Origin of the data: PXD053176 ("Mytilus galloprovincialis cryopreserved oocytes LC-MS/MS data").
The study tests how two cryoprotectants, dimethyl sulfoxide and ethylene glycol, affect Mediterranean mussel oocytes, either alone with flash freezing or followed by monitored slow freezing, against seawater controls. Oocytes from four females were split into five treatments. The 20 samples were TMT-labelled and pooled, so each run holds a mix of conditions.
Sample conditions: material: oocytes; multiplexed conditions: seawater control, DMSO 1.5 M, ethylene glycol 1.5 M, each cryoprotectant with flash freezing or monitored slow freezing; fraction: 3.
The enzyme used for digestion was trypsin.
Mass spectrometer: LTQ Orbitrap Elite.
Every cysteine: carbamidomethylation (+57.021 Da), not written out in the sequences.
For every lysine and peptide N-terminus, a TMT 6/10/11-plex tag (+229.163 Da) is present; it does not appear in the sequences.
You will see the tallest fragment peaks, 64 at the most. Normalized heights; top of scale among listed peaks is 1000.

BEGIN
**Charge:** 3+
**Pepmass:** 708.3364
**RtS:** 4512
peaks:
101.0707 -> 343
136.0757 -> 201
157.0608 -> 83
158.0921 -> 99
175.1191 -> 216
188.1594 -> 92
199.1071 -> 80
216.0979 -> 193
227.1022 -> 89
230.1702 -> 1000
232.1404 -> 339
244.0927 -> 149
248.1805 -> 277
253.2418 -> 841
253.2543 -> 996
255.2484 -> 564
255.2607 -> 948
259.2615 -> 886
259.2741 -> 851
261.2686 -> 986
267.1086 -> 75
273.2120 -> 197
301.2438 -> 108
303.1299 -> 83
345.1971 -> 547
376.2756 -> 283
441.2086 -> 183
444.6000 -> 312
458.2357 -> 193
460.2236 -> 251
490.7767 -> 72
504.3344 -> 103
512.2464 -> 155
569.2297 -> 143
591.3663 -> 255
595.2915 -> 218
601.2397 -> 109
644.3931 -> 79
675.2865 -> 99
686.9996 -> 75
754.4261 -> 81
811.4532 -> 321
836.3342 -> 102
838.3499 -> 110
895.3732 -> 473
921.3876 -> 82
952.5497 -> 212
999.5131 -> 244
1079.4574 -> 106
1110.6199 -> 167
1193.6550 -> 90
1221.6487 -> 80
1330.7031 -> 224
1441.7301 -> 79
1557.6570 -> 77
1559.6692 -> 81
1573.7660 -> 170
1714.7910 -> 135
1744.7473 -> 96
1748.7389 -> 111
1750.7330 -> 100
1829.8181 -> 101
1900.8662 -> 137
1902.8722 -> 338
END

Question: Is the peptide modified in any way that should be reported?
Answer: Yes, it carries deamidation on N1 and oxidation on M7.

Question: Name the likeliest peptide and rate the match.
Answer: N[+0.9840]DYKGTM[+15.9949]YGCPEGR (near certain, 99%)

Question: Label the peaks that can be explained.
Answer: 136.0757 imm Y | 158.0921 y1-NH3 | 175.1191 y1 | 230.1702 cleaved tag | 232.1404 y2 | 345.1971 b1 | 441.2086 y4-NH3 | 458.2357 y4 | 460.2236 b2 | 490.7767 b4 2+ | 595.2915 a3 | 601.2397 y5-NH3 | 675.2865 y6 | 686.9996 parent-CH4SO 3+ | 838.3499 y7 | 921.3876 y8-CH4SO | 1079.4574 y10-CH4SO | 1221.6487 b7-CH4SO | 1441.7301 b9-CH4SO

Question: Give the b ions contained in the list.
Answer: b1, b2 and b4.

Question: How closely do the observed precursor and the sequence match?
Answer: Error +0.4 ppm vs. calculated m/z 708.3361.

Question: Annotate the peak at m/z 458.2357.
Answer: Ion y4 is the peak at m/z 458.2357: the last 4 residues (PEGR), charge 1+.

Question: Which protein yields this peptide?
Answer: Uncharacterized protein (MGAL_10B015329, A0A8B6FEK6), residues 146 to 159.